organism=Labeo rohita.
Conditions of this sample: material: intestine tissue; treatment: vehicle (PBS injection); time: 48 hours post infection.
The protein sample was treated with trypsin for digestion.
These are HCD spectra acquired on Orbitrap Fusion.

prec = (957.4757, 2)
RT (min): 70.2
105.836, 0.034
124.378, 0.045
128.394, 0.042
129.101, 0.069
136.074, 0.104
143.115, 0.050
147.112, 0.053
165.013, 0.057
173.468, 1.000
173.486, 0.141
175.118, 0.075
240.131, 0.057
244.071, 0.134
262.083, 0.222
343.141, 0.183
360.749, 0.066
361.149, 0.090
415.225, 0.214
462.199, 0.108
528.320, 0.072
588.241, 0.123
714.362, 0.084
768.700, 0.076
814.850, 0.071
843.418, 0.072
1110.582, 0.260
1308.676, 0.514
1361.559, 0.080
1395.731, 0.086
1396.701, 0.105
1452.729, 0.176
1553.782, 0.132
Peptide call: C(+57.02)TVTGSPTPAVEWIGGPGK
How sure: 99%
Competing matches: none
Elemental formula: C84H132N22O27S
Theoretical neutral mass: 1912.9353 Da
Explained intensity: 53%
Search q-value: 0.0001
Observed mass: 1912.937 Da
Residues whose order the peaks leave open: C1-T2, P7-T8, P9-V11, E12-I14, G15-G18
Peak annotations:
ion	m/z
y(13)	1308.676
y(11)	1110.582
b(2)	262.083
y(5)	415.225
b(3)-H2O	343.141
y(15)	1452.729
b(2)-H2O	244.071
y(16)	1553.782
b(6)-H2O	588.241
b(4)	462.199
b(3)	361.149
y(14)	1395.731
y(8)	843.418
y(1)-H2O	129.101
y(1)	147.112